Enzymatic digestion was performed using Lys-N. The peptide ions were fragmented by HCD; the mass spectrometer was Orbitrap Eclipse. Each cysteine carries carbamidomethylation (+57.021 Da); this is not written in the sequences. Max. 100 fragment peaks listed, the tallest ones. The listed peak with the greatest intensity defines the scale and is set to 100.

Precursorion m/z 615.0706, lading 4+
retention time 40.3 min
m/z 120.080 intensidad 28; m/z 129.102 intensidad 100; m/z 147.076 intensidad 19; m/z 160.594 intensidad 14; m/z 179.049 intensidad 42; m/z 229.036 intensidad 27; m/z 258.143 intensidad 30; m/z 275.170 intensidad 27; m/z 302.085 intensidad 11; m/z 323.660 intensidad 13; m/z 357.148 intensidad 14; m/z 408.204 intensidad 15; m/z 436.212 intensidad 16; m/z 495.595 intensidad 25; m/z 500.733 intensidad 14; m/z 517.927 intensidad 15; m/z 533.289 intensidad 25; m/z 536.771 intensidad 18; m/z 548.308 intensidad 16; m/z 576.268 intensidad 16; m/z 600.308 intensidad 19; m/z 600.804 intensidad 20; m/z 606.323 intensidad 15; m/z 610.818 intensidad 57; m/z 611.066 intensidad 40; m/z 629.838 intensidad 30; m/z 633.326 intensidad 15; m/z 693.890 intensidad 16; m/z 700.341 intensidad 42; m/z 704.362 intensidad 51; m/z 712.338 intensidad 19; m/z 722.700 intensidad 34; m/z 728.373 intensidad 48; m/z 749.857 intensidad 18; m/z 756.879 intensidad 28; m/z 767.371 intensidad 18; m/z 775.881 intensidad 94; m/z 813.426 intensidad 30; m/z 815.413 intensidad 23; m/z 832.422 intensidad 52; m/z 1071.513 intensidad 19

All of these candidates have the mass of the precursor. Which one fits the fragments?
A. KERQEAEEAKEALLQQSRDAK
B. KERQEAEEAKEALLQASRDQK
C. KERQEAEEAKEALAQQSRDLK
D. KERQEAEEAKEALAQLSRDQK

B
In terms of matched b and y ions, the counts are 12 for A, 15 for B, 9 for C and 12 for D.

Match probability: 0.99
What each peak is: 129.102 -> y(1)-H2O | 258.143 -> b(2) | 275.170 -> y(2) | 408.204 -> y(7)-NH3++ | 436.212 -> b(7)++ | 500.733 -> b(8)++ | 600.308 -> b(10)++ | 600.804 -> b(10)++ M+1 | 610.818 -> p-NH3++++ | 611.066 -> p-NH3++++ M+1 | 629.838 -> y(11)++ | 633.326 -> y(5) | 693.890 -> y(12)++ | 700.341 -> b(12)++ | 704.362 -> y(6) | 728.373 -> b(19)+++ | 756.879 -> b(13)++ | 813.426 -> b(14)++ | 815.413 -> y(7)-NH3 | 832.422 -> y(7) | 1071.513 -> b(9)